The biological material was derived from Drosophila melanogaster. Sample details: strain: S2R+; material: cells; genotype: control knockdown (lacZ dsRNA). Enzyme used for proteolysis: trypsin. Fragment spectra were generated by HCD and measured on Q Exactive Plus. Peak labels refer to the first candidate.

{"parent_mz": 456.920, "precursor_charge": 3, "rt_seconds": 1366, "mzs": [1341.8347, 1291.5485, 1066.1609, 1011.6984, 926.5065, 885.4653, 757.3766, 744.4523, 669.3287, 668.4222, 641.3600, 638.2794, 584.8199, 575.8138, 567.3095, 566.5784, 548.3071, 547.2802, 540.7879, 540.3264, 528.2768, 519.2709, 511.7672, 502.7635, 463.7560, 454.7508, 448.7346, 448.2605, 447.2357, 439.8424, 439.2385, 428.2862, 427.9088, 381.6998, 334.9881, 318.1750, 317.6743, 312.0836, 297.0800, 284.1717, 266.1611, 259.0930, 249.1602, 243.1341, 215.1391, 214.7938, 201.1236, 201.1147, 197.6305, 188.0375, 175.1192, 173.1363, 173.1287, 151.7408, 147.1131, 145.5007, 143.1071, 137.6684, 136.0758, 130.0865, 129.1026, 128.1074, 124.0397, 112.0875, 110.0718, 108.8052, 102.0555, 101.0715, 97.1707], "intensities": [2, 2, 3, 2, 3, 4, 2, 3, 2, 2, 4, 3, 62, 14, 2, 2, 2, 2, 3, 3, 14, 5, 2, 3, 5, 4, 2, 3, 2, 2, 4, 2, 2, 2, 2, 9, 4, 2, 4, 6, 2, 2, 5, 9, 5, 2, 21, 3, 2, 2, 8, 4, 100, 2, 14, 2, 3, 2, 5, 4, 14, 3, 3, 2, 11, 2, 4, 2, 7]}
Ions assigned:
| m/z | ion |
|---|---|
| 147.11 | y1 +K |
| 284.17 | y2 +H |
| 540.33 | y4 +QK |
| 668.42 | y5 +K |
| 926.51 | y7 +EE |
| 463.76 | y7^2+ |
| 528.28 | y8^2+ +E |
| 584.82 | y9^2+ +L |
| 641.36 | y10^2+ +I |
| 427.91 | y10^3+ |
| 201.12 | b2 +SI |
| 129.10 | y1-H2O |
| 130.09 | y1-NH3 |
| 266.16 | y2-H2O |
| 454.75 | y7-H2O^2+ |
| 519.27 | y8-H2O^2+ |
| 575.81 | y9-H2O^2+ |
| 173.13 | a2 |
| 215.14 | internal LE-CO |
| 243.13 | internal LE |
| 259.09 | internal EE |
| 101.07 | Q immonium |
| 102.06 | E immonium |
| 110.07 | H immonium |
Match: SILEEEKQKHK (99%)
Mods: none; Elemental formula: C59H101N17O20; Theoretical neutral mass: 1367.7409 Da; Explained intensity: 70%; Bond coverage: 8 of 10; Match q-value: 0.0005; Order taken from the database: Q8-K9